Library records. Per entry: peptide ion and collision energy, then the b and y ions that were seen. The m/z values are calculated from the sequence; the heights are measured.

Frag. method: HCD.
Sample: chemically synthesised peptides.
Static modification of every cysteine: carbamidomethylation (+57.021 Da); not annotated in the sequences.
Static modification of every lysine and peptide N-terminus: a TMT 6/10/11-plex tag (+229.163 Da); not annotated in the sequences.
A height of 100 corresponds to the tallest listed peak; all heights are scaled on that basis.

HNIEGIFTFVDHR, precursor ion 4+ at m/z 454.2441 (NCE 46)
156.593 2 y2^2+
175.119 48 y1
184.118 10 b1^2+
241.140 29 b2^2+
297.682 8 b3^2+
312.178 100 y2
362.203 5 b4^2+
367.229 55 b1
390.714 16 b5^2+
427.205 7 y3
481.272 55 b2
526.273 7 y4
594.356 11 b3
673.342 5 y5
723.399 14 b4
774.389 3 y6
780.420 36 b5
893.504 4 b6
921.458 1 y7

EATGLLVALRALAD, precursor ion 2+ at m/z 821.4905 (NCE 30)
359.213 31 b1
430.250 19 b2
531.298 11 b3
588.319 7 b4
627.393 28 b10^2+
658.388 10 y6
662.911 11 b11^2+
701.403 12 b5
719.453 23 b12^2+
729.425 10 y7
754.972 100 b13^2+
814.487 15 b6
828.494 8 y8
913.556 13 b7
984.593 10 b8
1111.683 9 y11
1212.731 12 y12
1283.768 14 y13

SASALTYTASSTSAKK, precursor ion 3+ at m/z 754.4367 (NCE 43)
317.202 35 b1
367.270 3 y2^2+
376.276 42 y1
388.239 29 b2
402.789 4 y3^2+
446.305 8 y4^2+
475.271 51 b3
496.829 6 y5^2+
540.345 7 y6^2+
546.308 100 b4
583.861 8 y7^2+
619.379 8 y8^2+
659.393 72 b5
669.903 8 y9^2+
751.435 3 y10^2+
760.440 46 b6
801.959 3 y11^2+
804.571 9 y3
858.501 3 y12^2+
891.603 10 y4
894.019 1 y13^2+
923.504 8 b7
937.535 2 y14^2+
992.650 6 y5
1024.551 8 b8
1079.682 8 y6
1095.588 2 b9
1166.714 11 y7
1237.752 8 y8
1338.799 5 y9
1501.863 2 y10

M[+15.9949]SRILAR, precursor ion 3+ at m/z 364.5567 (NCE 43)
175.119 100 y1
246.156 23 y2
314.716 31 y5^2+
358.232 26 y6^2+
359.240 39 y3
377.206 3 b1
472.324 29 y4

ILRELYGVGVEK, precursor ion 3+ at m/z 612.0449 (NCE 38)
253.163 3 y2^2+
306.723 14 b3^2+
343.254 12 b1
371.245 17 b4^2+
376.276 52 y1
427.787 11 b5^2+
456.338 8 b2
505.318 76 y2
509.318 19 b6^2+
537.829 34 b7^2+
587.363 30 b8^2+
604.387 25 y3
615.874 43 b9^2+
661.408 100 y4
665.408 19 b10^2+
689.898 3 y10^2+
729.930 22 b11^2+
746.440 16 y11^2+
760.477 10 y5
817.498 30 y6
854.566 5 b5
980.561 10 y7
1017.629 5 b6
1074.651 10 b7
1093.646 6 y8
1173.719 4 b8
1222.688 3 y9
1230.741 7 b9
1329.809 3 b10

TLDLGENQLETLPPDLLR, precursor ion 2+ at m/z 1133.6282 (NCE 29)
175.119 15 y1
288.203 2 y2
331.218 15 b1
401.287 50 y3
444.302 14 b2
516.314 2 y4
559.329 76 b3
613.367 7 y5
672.413 18 b4
710.420 100 y6
729.434 8 b5
823.504 11 y7
858.477 17 b6
924.551 18 y8
972.520 9 b7
1053.594 13 y9
1100.578 15 b8
1166.678 10 y10
1213.663 12 b9
1294.737 6 y11
1342.705 20 b10
1408.779 16 y12
1443.753 21 b11
1556.837 52 b12
1594.844 20 y14
1707.928 36 y15
1822.954 9 y16
1865.969 10 b15
1936.039 5 y17

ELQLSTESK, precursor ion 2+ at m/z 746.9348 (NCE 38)
359.213 100 b1
376.276 33 y1
463.308 44 y2
472.297 61 b2
592.350 19 y3
600.355 91 b3
693.398 24 y4
713.440 36 b4
780.430 56 y5
800.472 20 b5
893.514 34 y6
901.519 8 b6
1021.573 14 y7
1030.562 10 b7
1117.594 5 b8
1134.657 16 y8

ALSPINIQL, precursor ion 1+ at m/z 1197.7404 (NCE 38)
260.160 3 y2
301.207 69 b1
414.291 71 b2
501.323 100 b3
598.376 6 b4
697.424 1 y6
711.460 21 b5
825.503 42 b6
938.587 7 b7
1066.646 2 b8

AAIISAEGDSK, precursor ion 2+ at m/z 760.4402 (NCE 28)
301.207 31 b1
372.244 51 b2
376.276 11 y1
463.308 100 y2
485.328 72 b3
578.335 5 y3
598.413 48 b4
635.356 29 y4
685.445 17 b5
756.482 11 b6
764.399 19 y5
835.436 15 y6
885.524 14 b7
922.468 39 y7
942.546 3 b8
1035.552 25 y8
1057.573 32 b9
1144.605 2 b10
1148.636 8 y9
1219.673 12 y10

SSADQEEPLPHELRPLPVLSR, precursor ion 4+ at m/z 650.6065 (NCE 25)
404.234 2 b2
471.949 11 y12^3+
475.271 8 b3
525.843 3 y9^2+
541.995 20 y14^3+
585.009 2 y15^3+
590.298 16 b4
658.893 2 y11^2+
707.420 41 y12^2+
718.357 17 b5
763.962 5 y13^2+
775.370 1 b12^2+
812.488 100 y14^2+
847.399 15 b6
877.010 13 y15^2+
941.531 7 y16^2+
976.442 17 b7
1186.579 1 b9

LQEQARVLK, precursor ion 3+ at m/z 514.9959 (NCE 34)
343.254 55 b1
372.768 4 y4^2+
376.276 100 y1
408.287 7 y5^2+
471.313 70 b2
472.316 51 y6^2+
478.280 37 b6^2+
489.360 99 y2
527.814 12 b7^2+
536.837 9 y7^2+
588.428 69 y3
600.355 65 b3
600.867 31 y8^2+
728.414 31 b4
799.451 15 b5
955.552 3 b6